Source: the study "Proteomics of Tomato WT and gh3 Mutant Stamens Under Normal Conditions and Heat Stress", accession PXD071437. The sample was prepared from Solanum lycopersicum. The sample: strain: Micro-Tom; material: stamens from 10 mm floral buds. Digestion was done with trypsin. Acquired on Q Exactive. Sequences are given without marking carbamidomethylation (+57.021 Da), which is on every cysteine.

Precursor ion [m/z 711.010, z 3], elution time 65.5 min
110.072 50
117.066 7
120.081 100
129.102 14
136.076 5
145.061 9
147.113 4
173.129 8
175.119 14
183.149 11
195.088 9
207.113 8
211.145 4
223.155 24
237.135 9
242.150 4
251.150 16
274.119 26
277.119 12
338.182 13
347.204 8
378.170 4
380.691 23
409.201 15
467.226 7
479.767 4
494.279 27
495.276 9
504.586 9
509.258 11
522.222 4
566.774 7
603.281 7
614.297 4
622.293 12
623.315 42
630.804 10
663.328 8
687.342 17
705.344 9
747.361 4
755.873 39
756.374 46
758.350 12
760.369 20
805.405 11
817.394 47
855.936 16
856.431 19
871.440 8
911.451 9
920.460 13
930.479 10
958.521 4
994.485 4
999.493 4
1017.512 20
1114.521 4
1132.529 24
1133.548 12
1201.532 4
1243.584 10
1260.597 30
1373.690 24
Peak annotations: 110.072: Imm-H, 117.066: a2, 120.081: Imm-F, 145.061: b2, 175.119: y1, 195.088: internal-GH, 223.155: internal-HI-CO, 237.135: internal-VH, 242.150: internal-IQ, 251.150: internal-HI, 274.119: b3-H2O, 277.119: internal-FE, 338.182: internal-TVH, 347.204: y3, 380.691: y6 2+, 409.201: y7 2+, 467.226: internal-ETVH, 494.279: y4, 509.258: y9 2+, 522.222: b5, 566.774: y10 2+, 603.281: b6-H2O, 622.293: y11-NH3 2+, 623.315: y5, 630.804: y11 2+, 687.342: y12 2+, 705.344: parent-NH3 3+, 747.361: y13-NH3 2+, 755.873: y13 2+, 756.374: y13 2+ isotope, 758.350: b7, 760.369: y6, 805.405: y14 2+, 817.394: y7, 855.936: y15 2+, 856.431: y15 2+ isotope, 871.440: b8, 911.451: y16-H2O 2+, 920.460: y16 2+, 930.479: y8, 999.493: b9, 1017.512: y9, 1114.521: b10, 1132.529: y10, 1201.532: b11, 1243.584: y11-NH3, 1260.597: y11, 1373.690: y12
Shortlist:
  GSFETVHIQDSLGHEFATR [confident, 99%]
Formula: C93H139N27O31
Calculated mass: 2130.0130 Da
Matched intensity: 89%
Observed mass: 2130.008 Da